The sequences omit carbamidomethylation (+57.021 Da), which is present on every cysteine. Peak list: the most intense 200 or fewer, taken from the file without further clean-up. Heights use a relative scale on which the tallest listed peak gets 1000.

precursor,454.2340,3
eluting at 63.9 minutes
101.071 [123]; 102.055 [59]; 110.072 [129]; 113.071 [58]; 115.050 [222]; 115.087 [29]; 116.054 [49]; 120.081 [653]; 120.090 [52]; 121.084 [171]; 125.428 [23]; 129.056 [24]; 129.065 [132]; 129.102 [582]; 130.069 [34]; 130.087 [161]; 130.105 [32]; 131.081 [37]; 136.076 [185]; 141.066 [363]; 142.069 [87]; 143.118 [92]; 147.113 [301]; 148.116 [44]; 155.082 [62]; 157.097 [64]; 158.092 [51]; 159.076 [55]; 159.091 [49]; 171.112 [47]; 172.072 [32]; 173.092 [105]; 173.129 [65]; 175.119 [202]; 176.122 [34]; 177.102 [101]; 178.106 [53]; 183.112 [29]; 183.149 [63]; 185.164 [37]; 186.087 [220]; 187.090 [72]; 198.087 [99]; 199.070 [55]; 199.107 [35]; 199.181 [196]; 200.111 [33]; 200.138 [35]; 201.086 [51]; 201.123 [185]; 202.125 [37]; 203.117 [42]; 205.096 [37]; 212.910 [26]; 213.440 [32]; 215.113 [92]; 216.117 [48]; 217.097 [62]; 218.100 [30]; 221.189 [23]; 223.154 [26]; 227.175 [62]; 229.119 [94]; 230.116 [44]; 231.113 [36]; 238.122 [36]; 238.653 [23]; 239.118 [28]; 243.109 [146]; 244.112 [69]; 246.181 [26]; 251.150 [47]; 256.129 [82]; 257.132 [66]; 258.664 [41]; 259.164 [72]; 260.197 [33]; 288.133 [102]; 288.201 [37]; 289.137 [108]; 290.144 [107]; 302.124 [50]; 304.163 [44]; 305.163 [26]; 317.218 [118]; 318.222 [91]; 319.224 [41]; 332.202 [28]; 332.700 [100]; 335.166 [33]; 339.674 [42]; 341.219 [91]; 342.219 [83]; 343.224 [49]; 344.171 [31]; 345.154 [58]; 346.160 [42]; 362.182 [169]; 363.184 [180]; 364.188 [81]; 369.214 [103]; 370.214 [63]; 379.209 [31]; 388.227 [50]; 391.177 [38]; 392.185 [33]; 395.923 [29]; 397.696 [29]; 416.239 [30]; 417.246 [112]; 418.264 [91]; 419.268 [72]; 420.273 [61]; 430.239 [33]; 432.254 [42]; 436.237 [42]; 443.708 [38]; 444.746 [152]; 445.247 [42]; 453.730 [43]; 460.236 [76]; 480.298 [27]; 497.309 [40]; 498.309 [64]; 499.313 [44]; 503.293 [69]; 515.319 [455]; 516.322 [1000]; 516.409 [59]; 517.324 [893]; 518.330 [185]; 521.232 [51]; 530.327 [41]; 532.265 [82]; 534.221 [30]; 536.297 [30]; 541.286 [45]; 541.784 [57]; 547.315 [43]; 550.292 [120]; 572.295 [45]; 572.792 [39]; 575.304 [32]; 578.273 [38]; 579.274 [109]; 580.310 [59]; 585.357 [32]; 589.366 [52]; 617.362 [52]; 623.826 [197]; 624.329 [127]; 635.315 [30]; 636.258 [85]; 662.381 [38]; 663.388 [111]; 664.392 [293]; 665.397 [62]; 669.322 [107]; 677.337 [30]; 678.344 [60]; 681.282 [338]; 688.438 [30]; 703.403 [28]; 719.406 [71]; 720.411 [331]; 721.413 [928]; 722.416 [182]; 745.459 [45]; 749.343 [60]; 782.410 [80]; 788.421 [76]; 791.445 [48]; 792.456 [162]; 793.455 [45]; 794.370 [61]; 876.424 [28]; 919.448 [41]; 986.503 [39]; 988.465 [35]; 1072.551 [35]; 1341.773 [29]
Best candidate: AEQLHLHWGNR, 0.90
PTMs: none
Elemental formula: C60H89N21O16
Monoisotopic mass: 1359.6796 Da
Bonds covered: 7 of 10
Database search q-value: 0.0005
Ions assigned: 175.119 = y1, 532.265 = y4, 669.322 = y5, 335.166 = y5²⁺, 782.410 = y6, 919.448 = y7, 460.236 = y7²⁺, 201.086 = b2, 290.144 = b5²⁺, 1072.551 = b9, 158.092 = y1-NH3, 572.295 = y9-NH3²⁺, 173.092 = a2, 101.071 = immonium Q, 102.055 = immonium E, 110.072 = immonium H, 159.091 = immonium W, 176.122 = y1 M+1, 572.792 = y9-NH3²⁺ M+1
Likely also present: GGAGFPTGLK (2+), giving 115.050 = b2, 147.113 = y1, 186.087 = b3, 243.109 = b4, 260.197 = y2, 317.218 = y3, 418.264 = y4, 515.319 = y5, 719.406 = y7

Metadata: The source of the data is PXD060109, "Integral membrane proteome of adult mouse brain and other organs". Species: Mus musculus. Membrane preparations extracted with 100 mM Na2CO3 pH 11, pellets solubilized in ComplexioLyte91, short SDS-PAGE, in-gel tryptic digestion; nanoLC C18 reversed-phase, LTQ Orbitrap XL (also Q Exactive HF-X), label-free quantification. Conditions of this sample: genotype: wild type; material: kidney; extract: integral membrane fraction (carbonate-extracted); time: adult. Protease: trypsin.